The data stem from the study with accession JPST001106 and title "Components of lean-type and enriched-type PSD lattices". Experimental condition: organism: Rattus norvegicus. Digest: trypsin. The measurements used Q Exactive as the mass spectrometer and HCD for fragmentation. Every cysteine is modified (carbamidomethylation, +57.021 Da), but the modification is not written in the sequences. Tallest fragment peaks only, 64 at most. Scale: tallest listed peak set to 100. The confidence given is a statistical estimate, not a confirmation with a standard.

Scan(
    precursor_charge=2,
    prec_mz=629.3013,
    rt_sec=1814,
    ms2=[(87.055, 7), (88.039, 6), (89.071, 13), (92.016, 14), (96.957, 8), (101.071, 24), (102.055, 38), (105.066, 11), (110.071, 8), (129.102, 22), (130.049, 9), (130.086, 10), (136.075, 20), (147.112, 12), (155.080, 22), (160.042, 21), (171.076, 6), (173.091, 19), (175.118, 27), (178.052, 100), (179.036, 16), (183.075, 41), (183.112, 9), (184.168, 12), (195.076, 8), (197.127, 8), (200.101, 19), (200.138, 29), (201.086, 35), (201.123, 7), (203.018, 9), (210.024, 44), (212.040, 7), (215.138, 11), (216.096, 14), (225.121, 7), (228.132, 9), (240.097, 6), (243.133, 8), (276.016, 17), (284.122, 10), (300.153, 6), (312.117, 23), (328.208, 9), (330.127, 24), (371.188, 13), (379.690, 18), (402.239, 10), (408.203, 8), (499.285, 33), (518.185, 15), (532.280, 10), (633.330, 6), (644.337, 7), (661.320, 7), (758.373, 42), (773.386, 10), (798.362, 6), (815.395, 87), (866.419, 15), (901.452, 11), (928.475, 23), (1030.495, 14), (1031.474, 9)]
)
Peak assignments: 175.118 -> y1 +R, 532.280 -> y5, 661.320 -> y6 +E, 758.373 -> y7 +P, 379.690 -> y7^2, 815.395 -> y8 +G, 408.203 -> y8^2, 928.475 -> y9 +L, 201.086 -> b2 +EA, 330.127 -> b3 +E, 798.362 -> y8-NH3, 183.075 -> b2-H2O, 312.117 -> b3-H2O, 102.055 -> a1, 173.091 -> a2, 284.122 -> int(GPE), 300.153 -> int(ELG), 371.188 -> int(AELG), 87.055 -> N immonium
Plausible peptides:
1) EAELGPENTAAR (prob. 99%)
PTMs: none | Mass error: -9.3 ppm | Matched intensity: 39% | Backbone bonds with an ion: 7 of 11 | Stretches of unproven order: E1-A2, N8-A11